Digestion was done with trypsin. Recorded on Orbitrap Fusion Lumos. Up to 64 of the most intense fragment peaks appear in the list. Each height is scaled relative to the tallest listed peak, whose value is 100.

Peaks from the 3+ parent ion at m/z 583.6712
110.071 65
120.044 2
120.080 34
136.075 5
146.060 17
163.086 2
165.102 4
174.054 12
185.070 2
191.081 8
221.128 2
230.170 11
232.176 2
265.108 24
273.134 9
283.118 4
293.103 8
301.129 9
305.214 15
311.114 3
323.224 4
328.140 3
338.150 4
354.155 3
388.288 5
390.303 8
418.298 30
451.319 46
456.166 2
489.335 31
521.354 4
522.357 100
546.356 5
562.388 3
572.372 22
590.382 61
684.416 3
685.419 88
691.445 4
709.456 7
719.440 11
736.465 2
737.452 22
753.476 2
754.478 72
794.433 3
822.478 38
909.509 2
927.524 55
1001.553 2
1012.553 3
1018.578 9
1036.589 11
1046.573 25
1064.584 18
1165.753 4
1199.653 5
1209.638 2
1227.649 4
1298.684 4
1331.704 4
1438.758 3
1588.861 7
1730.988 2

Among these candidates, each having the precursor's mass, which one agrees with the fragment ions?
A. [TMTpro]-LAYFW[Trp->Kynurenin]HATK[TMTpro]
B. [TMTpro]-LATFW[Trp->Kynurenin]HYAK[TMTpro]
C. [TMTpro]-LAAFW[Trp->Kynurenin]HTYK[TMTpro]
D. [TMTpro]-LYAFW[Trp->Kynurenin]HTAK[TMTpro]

Option B. Matching b and y ions: 5 for A, 14 for B, 5 for C and 6 for D.

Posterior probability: 0.90
Fragment annotation: Imm-H = 110.071, Imm-F = 120.080, Imm-Y = 136.075, HY-CO internal = 273.134, HY internal = 301.129, tag ion = 305.214, W[Trp->Kynurenin]H internal = 328.140, FW[Trp->Kynurenin] internal = 338.150, a1 = 390.303, b1 = 418.298, y1 = 451.319, b2 = 489.335, y2 = 522.357, a3 = 562.388, b3-H2O = 572.372, b3 = 590.382, y3 = 685.419, a4 = 709.456, b4-H2O = 719.440, b4 = 737.452, y4 = 822.478, b5-H2O = 909.509, b5 = 927.524, y5 = 1012.553, a6 = 1036.589, b6-H2O = 1046.573, b6 = 1064.584, a7 = 1199.653, b7-H2O = 1209.638, b7 = 1227.649, b8 = 1298.684, y8 = 1331.704